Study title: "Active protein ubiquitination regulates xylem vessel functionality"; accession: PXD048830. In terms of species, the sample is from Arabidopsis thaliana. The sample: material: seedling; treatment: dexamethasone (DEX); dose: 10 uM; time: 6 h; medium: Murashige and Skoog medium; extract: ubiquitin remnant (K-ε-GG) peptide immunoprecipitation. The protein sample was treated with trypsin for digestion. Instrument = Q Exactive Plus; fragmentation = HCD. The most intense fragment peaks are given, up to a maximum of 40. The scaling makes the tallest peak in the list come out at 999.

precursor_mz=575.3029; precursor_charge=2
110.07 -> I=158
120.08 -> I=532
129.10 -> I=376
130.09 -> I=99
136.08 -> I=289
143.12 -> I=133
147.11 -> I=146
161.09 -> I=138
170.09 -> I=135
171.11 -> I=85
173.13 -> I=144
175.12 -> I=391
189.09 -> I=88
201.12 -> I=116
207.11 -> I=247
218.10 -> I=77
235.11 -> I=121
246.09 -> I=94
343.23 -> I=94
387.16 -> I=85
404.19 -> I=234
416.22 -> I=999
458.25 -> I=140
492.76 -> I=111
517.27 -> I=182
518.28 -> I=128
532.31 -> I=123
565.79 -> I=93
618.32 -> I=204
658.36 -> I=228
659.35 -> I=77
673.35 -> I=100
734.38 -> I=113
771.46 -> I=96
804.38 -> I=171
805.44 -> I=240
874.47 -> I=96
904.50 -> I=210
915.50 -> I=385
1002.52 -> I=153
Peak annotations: 175.12 [y1], 416.22 [y4], 658.36 [y5], 771.46 [y6], 915.50 [y8], 458.25 [y8²⁺], 1002.52 [y9], 235.11 [b2], 734.38 [b6], 492.76 [y9-H2O²⁺], 207.11 [a2], 173.13 [SL-CO internal], 201.12 [SL internal], 120.08 [imm(F)]
Best candidate: FSGSLK[+114.0429]PGSR
Estimated probability: 0.99
Formula: C49H80N16O16 | Backbone bonds with an ion: 6 of 9 | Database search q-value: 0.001 | Observed mass: 1148.591 Da | Residues whose order the peaks leave open: G3-S4, P7-S9